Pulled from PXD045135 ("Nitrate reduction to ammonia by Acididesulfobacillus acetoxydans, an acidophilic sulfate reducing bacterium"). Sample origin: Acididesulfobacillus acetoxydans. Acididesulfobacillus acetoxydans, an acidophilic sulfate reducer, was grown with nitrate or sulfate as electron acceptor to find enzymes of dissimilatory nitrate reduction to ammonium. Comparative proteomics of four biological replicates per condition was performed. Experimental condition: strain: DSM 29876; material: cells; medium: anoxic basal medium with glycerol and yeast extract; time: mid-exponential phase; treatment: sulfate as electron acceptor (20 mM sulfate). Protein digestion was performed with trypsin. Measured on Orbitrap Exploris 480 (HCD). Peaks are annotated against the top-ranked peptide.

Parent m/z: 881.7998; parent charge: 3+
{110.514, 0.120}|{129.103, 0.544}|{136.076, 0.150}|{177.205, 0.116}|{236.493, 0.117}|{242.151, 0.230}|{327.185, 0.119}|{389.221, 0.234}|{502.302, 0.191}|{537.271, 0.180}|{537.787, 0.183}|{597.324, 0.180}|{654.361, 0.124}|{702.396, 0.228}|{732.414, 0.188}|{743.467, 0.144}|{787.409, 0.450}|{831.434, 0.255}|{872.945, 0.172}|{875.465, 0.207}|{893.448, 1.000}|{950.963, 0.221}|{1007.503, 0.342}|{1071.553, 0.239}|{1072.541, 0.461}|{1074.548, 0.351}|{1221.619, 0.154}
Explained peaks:
ion	m/z
b3	242.151
b4	389.221
b5	502.302
y8++	537.787
y13++	787.409
y15++	893.448
y16++	950.963
y17++	1007.503
y18++	1071.553
Putative peptide: GAIFLKIDPDIPSSDREPEQFLR, probable
Formula: C119H187N31O37
Mass error: +2.7 ppm
Intensity explained: 45%
Protein match: FemABX peptidyl transferase family profile (DEACI_0382, A0A8S0Y1P3)
Position in protein: 106-128
Stretches of unproven order: G1-I3, P9-D10, I11-D15, R16-R23